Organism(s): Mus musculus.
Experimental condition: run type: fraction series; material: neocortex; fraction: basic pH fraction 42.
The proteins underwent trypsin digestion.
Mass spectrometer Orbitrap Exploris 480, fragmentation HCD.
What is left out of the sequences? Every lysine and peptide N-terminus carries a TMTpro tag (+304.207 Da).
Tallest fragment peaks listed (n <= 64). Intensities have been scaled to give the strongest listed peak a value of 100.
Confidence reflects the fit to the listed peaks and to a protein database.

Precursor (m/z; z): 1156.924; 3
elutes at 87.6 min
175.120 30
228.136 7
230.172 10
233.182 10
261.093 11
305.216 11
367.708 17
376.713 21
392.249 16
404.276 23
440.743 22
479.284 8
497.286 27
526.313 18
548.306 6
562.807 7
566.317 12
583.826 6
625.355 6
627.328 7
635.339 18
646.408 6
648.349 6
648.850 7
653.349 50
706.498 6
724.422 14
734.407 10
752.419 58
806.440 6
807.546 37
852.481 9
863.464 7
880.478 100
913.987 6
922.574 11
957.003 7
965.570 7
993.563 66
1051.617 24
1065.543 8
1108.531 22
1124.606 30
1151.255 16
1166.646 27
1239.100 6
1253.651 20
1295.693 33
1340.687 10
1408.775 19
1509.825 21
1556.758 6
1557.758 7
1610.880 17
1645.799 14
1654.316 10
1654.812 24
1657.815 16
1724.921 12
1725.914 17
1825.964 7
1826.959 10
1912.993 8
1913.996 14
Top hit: SSSSVQLMESSESTNTTIEDEDTKVR
Estimated confidence: 0.99
Mods: only the fixed ones
Monoisotopic mass: 3467.7070 Da
Matched intensity: 78%
Bonds covered: 23 of 25
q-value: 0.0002
From protein: Isoform Alpha KAP of Calcium/calmodulin-dependent protein kinase type II subunit alpha (Camk2a, P11798-2)
Residues: 43-68
Taxon: Mus musculus
Peak assignments:
y(1): 175.120
internal VQ: 228.136
internal ME: 261.093
cleaved tag: 305.216
b(1): 392.249
y(4)^2: 404.276
b(2): 479.284
y(6)^2: 526.313
b(3)-18: 548.306
b(3): 566.317
y(7)^2: 583.826
a(4): 625.355
b(4)-18: 635.339
y(8)^2: 648.349
y(8)^2 isotope: 648.850
b(4): 653.349
y(3): 706.498
a(5): 724.422
b(5)-18: 734.407
b(5): 752.419
y(4): 807.546
a(6): 852.481
b(6): 880.478
y(5): 922.574
y(14)^2: 957.003
a(7): 965.570
b(7): 993.563
y(6): 1051.617
b(8): 1124.606
precursor-17^3: 1151.255
y(7): 1166.646
b(9): 1253.651
y(8): 1295.693
b(10): 1340.687
y(9): 1408.775
y(10): 1509.825
b(12): 1556.758
b(12) isotope: 1557.758
y(11): 1610.880
y(12): 1724.921
y(12) isotope: 1725.914
y(13): 1825.964
y(13) isotope: 1826.959
y(14): 1912.993
y(14) isotope: 1913.996